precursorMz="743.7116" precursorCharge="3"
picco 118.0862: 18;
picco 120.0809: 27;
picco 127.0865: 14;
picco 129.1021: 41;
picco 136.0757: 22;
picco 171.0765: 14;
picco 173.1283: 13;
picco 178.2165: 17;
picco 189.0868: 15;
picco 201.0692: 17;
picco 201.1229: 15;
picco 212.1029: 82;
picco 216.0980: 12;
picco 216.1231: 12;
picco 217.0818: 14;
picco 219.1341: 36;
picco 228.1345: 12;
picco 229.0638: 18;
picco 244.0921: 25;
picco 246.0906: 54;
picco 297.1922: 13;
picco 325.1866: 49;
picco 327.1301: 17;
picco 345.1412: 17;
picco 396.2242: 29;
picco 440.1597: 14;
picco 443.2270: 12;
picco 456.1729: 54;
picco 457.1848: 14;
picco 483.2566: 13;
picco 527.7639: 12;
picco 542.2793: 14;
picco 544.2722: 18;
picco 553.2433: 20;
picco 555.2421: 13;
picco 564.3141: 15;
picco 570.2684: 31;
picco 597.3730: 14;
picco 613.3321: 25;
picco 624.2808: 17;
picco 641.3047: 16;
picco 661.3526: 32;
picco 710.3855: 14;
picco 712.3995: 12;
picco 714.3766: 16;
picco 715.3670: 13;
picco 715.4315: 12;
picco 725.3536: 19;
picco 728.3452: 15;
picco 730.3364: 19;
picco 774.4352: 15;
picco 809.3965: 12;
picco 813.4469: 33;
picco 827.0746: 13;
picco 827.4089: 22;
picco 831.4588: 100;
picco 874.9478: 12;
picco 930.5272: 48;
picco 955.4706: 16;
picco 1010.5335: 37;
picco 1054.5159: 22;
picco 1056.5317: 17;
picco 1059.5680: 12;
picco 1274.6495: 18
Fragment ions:
| m/z | ion |
|---|---|
| 118.0862 | y1 |
| 219.1341 | y2 |
| 661.3526 | y6 |
| 774.4352 | y7 |
| 831.4588 | y8 |
| 930.5272 | y9 |
| 1059.5680 | y10 |
| 1274.6495 | y12 |
| 246.0906 | b2 |
| 457.1848 | b4 |
| 570.2684 | b5 |
| 641.3047 | b6 |
| 728.3452 | b7 |
| 827.4089 | b8 |
| 955.4706 | b9 |
| 201.1229 | y2-H2O |
| 813.4469 | y8-H2O |
| 229.0638 | b2-NH3 |
| 440.1597 | b4-NH3 |
| 553.2433 | b5-NH3 |
| 624.2808 | b6-NH3 |
| 809.3965 | b8-H2O |
| 542.2793 | a5 |
| 189.0868 | internal-DT-CO |
| 212.1029 | internal-NP |
| 216.0980 | internal-TN |
| 217.0818 | internal-DT |
| 228.1345 | internal-NI |
| 244.0921 | internal-NE |
| 325.1866 | internal-PNI |
| 327.1301 | internal-TNE-H2O |
| 345.1412 | internal-TNE |
| 396.2242 | internal-PNIA |
| 443.2270 | internal-VQTN |
| 483.2566 | internal-PNIAS |
Candidates:
1) MNPNIASVQTNEVGLKQADTV 0.99
PTMs: none
Elemental formula: C93H157N27O34S
Calculated mass: 2228.1107 Da
Share of listed intensity explained: 62%
Backbone bonds with an ion: 14 of 20
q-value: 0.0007
Source protein: Carbamoyl-phosphate synthase [ammonia], mitochondrial (CPS1, P31327)
Location: 462-482
Neutral mass: 2228.113 Da

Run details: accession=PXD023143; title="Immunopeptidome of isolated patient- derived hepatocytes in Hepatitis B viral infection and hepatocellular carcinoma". Organism: Homo sapiens. The sample: extract: HLA-I bound peptides (immunoprecipitation). Digestion protocol: none (no protease). MS/MS on Orbitrap Fusion Lumos, fragmentation by HCD.